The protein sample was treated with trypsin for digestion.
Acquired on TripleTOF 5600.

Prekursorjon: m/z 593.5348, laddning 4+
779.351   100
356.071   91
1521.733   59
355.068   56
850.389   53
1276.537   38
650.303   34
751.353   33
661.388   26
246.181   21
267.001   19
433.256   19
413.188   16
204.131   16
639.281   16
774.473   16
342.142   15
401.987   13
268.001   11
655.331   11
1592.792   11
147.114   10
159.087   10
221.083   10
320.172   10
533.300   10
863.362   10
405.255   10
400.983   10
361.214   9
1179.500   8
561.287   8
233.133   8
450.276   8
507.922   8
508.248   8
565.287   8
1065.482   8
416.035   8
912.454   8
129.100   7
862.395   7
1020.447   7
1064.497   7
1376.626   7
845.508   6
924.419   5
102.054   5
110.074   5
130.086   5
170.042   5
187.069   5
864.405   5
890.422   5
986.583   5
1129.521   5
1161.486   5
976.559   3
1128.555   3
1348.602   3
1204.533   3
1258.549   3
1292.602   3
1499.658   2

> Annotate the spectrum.
779.351 b6 | 1521.733 y12 | 850.389 b7 | 650.303 b5 | 751.353 a6 | 246.181 y2 | 433.256 b3 | 655.331 y10²⁺ | 1592.792 y13 | 147.114 y1 | 320.172 b2 | 405.255 a3 | 361.214 y3 | 507.922 y12³⁺ | 565.287 y9-NH3²⁺ | 102.054 immonium E | 130.086 y1-NH3

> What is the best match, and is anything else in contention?
RYIC(cam)GEAPDYDRSQWLDVK, 99%

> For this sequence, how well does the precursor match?
The m/z calculates to 593.5338, so the error is +1.6 ppm.